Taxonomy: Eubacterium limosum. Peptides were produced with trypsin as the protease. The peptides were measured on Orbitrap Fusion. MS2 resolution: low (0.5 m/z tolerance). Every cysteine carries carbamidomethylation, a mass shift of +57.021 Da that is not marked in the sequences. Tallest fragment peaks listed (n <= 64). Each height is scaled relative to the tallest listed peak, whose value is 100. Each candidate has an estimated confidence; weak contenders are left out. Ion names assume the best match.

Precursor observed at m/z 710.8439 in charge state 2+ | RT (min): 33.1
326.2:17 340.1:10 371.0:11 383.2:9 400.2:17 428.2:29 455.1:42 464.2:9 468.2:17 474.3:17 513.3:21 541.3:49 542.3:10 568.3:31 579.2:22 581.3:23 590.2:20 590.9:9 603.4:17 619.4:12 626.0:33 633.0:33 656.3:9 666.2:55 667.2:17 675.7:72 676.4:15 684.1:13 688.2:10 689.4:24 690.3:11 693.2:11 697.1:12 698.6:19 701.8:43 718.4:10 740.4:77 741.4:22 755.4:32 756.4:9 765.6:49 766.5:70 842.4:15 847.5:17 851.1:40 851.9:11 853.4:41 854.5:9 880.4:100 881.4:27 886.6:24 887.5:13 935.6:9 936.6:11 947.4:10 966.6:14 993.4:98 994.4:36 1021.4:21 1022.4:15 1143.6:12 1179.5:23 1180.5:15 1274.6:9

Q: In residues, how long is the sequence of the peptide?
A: The peptide is 13 residues long.

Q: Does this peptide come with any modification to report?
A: No, there is none to report.

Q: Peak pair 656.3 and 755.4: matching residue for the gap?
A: Subtraction gives 99.1, which matches the residue mass of valine (V) (99.1).

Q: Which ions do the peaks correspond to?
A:
464.2  y4
579.2  y5 +D
666.2  y6 +S
383.2  y7^2+ +V
880.4  y8 +D
993.4  y9 +I
1179.5  y10 +W
590.2  y10^2+
626.0  y11^2+ +A
428.2  b4
541.3  b5 +I
656.3  b6 +D
755.4  b7 +V
842.4  b8 +S
1143.6  b11 +DGE
1274.6  b12 +M
400.2  a4
513.3  a5
701.8  parent-H2O^2+
542.3  b5 M+1
667.2  y6 M+1
756.4  b7 M+1
881.4  y8 M+1
994.4  y9 M+1
1180.5  y10 M+1

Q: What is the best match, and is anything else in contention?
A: GLAWIDVSDGEMK
Confidence in the match: firm

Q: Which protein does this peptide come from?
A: Aspartate--tRNA ligase (aspS, A0AAC9QTV8), residues 356 to 368.